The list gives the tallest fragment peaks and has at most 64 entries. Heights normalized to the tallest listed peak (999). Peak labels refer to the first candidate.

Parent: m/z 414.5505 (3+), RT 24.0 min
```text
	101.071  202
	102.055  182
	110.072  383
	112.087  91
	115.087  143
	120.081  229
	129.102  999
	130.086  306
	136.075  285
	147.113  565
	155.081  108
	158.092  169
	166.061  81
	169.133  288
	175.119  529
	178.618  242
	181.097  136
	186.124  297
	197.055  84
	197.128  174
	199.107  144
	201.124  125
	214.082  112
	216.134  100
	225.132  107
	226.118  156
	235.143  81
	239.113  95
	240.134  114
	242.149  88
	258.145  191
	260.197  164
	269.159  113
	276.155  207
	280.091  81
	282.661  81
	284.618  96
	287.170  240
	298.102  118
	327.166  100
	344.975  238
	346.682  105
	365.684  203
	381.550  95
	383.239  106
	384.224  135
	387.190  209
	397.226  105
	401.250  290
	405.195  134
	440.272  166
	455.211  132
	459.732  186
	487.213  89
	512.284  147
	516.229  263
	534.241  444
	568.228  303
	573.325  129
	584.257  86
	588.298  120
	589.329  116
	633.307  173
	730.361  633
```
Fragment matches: {"101.071": "imm Q", "102.055": "imm E", "129.102": "y1-H2O", "130.086": "y1-NH3", "147.113": "y1", "186.124": "b2", "258.145": "y2-H2O", "269.159": "b3-H2O", "276.155": "y2", "287.170": "b3", "327.166": "internal TPQ", "365.684": "y6^2+", "384.224": "b4", "387.190": "y3-H2O", "405.195": "y3", "455.211": "internal PVEE", "512.284": "b5", "516.229": "y4-H2O", "534.241": "y4", "584.257": "internal PVEEE", "633.307": "y5", "730.361": "y6"}
Sequences that fit: {"GKTPQPVEEEK": "99%"}
Modifications: none; Chemical formula: C53H88N14O20; Theoretical neutral mass: 1240.6299 Da; Mass error: -0.2 ppm; Share of listed intensity explained: 47%; Cleavages seen: 9 of 10; Protein's organism: Mus musculus; Order taken from the database: G1-K2

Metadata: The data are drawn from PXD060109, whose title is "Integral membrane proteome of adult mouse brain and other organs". The sample under study is from Mus musculus. Sample conditions: genotype: wild type; material: heart; extract: integral membrane fraction (carbonate-extracted); time: adult. Protein digestion was performed with trypsin.